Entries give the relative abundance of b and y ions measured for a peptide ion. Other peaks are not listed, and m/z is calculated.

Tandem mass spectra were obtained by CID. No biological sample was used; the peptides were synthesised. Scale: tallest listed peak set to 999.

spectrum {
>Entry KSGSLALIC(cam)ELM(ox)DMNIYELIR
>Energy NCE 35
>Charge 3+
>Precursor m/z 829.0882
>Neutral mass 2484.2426
MZ	Int.	assignment
288.203	90	y2
401.287	160	y3
473.272	60	b5
526.284	40	y8^2
530.330	410	y4
544.309	110	b6
583.797	30	y9^2
586.821	50	b11^2
657.393	420	b7
660.339	110	b12^2
693.393	899	y5
713.857	80	y11^2
717.852	240	b13^2
770.477	519	b8
778.378	70	y12^2
783.372	200	b14^2
806.477	260	y6
840.394	180	b15^2
858.394	480	y13^2
896.936	839	b16^2
914.936	330	y14^2
920.520	490	y7
930.508	90	b9
971.478	120	y15^2
978.467	270	b17^2
1006.996	20	y16^2
1042.989	250	b18^2
1051.560	150	y8
1059.550	150	b10
1063.538	20	y17^2
1099.531	480	b19^2
1107.054	20	y18^2
1135.565	20	y19^2
1156.073	999	b20^2
1166.587	290	y9
1172.634	130	b11
1179.081	40	y20^2
1313.623	190	y10
1319.670	30	b12
1426.707	30	y11
1434.697	20	b13
1555.750	20	y12
1565.737	10	b14
}

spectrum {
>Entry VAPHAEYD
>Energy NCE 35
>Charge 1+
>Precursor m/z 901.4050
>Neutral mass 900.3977
MZ	Int.	assignment
405.224	40	b4
476.262	90	b5
605.304	210	b6
634.247	20	y5
731.299	999	y6
768.367	420	b7
802.337	20	y7
}

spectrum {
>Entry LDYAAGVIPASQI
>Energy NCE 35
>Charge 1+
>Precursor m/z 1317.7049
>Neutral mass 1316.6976
MZ	Int.	assignment
515.282	999	y5
628.366	420	y6
690.346	320	b7
784.456	130	y8
803.430	879	b8
855.493	270	y9
900.483	20	b9
926.531	30	y10
971.520	150	b10
1058.552	220	b11
1089.594	40	y11
1186.610	619	b12
1204.621	50	y12
}

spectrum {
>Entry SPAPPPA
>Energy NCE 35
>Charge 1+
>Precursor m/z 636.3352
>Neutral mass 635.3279
MZ	Int.	assignment
187.108	30	y2
284.160	270	y3
353.182	10	b4
381.213	999	y4
450.235	30	b5
452.250	210	y5
}

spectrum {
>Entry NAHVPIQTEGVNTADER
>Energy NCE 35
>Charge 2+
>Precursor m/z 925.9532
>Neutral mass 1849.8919
MZ	Int.	assignment
304.162	50	y2
323.146	110	b3
422.215	250	b4
632.352	10	b6
705.316	40	y6
715.350	20	y13^2
760.410	20	b7
764.884	30	y14^2
804.385	10	y7
833.413	280	y15^2
861.458	80	b8
868.932	20	y16^2
990.500	40	b9
1091.496	40	y10
1146.590	20	b11
1219.555	30	y11
1332.639	20	y12
1429.692	999	y13
1432.718	10	b14
1528.760	80	y14
1547.745	70	b15
}

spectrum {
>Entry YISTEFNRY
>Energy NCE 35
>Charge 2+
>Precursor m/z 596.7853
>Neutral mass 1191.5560
MZ	Int.	assignment
182.081	10	y1
277.155	260	b2
300.150	10	y4^2
338.182	30	y2
364.187	60	b3
415.196	50	y6^2
452.225	80	y3
458.712	30	y7^2
465.234	20	b4
506.248	90	b8^2
515.254	10	y8^2
599.294	20	y4
728.336	110	y5
741.345	20	b6
829.384	120	y6
916.416	999	y7
1011.489	40	b8
}

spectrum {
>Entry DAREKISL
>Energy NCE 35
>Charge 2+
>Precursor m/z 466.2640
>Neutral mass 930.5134
MZ	Int.	assignment
219.134	210	y2
332.218	20	y3
343.172	120	b3
357.201	150	b6^2
373.232	20	y6^2
400.717	220	b7^2
408.751	999	y7^2
472.215	20	b4
600.310	160	b5
713.394	240	b6
800.426	10	b7
}